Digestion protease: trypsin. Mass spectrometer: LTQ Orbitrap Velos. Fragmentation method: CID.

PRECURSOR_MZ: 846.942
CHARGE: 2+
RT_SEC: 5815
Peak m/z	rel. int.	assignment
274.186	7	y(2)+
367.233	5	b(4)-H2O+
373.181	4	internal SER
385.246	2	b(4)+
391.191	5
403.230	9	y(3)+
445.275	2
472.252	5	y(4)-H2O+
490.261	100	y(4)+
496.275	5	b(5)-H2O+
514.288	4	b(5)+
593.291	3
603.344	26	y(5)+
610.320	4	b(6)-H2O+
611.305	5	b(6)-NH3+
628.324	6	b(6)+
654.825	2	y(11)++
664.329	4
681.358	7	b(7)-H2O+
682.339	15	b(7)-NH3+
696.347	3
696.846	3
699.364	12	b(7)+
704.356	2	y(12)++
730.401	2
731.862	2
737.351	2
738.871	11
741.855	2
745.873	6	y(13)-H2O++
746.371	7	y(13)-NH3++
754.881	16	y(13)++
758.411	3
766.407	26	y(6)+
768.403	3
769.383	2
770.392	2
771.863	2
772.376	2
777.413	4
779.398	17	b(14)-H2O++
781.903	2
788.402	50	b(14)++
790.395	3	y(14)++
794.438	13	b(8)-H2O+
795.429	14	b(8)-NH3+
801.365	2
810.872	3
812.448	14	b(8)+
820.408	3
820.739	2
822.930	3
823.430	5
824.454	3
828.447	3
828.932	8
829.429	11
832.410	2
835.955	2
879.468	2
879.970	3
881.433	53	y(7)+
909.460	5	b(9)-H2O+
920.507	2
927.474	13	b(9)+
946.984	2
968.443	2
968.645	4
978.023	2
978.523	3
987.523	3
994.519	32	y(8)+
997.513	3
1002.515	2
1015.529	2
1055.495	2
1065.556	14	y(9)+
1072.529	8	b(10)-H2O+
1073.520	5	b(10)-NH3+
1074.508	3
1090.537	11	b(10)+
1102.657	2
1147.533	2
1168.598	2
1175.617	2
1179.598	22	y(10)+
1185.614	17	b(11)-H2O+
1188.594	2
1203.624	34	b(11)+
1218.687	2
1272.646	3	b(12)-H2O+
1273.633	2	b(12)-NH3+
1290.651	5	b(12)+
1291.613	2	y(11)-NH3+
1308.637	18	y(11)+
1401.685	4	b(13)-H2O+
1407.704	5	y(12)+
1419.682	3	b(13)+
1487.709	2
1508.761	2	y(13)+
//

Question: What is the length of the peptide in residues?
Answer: Residue count: 15.

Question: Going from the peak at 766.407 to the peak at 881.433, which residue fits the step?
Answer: Gap of 115.026 observed, consistent with residue mass 115.027 for aspartate (D).

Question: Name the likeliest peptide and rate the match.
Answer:
#1 IATVQ(deam)NAIDYISERV: 0.99

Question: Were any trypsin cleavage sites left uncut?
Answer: The chain stayed uncut after R14, which makes 1.